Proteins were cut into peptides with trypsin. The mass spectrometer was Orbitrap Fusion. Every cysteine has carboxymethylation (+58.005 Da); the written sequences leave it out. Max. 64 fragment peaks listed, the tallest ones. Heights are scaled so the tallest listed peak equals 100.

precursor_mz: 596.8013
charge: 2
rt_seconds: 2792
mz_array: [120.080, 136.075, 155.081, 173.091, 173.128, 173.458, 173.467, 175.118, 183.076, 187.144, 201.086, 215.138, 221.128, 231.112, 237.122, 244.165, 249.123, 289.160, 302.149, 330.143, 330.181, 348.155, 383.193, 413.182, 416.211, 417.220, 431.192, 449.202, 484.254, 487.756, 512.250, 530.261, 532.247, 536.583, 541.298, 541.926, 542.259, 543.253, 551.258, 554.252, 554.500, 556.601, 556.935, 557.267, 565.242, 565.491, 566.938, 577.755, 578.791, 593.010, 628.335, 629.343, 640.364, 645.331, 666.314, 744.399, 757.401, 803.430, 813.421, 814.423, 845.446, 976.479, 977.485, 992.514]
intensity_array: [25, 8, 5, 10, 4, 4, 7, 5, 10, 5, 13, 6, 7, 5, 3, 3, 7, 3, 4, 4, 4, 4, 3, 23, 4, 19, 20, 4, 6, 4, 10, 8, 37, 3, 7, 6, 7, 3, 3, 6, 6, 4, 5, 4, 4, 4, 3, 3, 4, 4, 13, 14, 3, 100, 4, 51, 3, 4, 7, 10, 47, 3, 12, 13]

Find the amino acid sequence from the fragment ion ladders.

The precursor sits at m/z 596.8013 with charge 2+, so the neutral mass is 1191.588 Da.

y series | from C-terminus | start H2O + H+ (19.018):
y1 175.118: +156.100 = R
y2 289.160: +114.042 = N
y3 417.220: +128.060 = Q
y4 532.247: +115.027 = D
y5 645.331: +113.084 = L/I
y6 744.399: +99.068 = V
y7 845.446: +101.047 = T
y8 992.514: +147.068 = F
Subtract the last y ion from the whole peptide (MH+): 200.08 = a gap that fits A + E (order open)

b series (read from the N-terminus; start 1.007, a proton):
b2 201.086: +200.079 = a gap that fits A + E (order open)
b3 348.155: +147.069 = F
b4 449.202: +101.047 = T

So far the sequence reads (200.079 Da)FTVLDQNR, with masses in place of the unread parts. I and L are not distinguished.

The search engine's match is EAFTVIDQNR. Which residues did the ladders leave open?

EA accounts for the 200.079 gap (calc. 200.080).
Whole peptide: calculated 1191.588 Da, measured 1191.588.

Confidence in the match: very high
What each peak is:
120.080: immonium F
173.091: a2
175.118: y1
183.076: b2-H2O
201.086: b2
221.128: FT-CO internal
231.112: FT-H2O internal
249.123: FT internal
289.160: y2
330.143: b3-H2O
348.155: b3
417.220: y3
431.192: b4-H2O
449.202: b4
487.756: y8-H2O++
530.261: b5-H2O
532.247: y4
645.331: y5
744.399: y6
845.446: y7
992.514: y8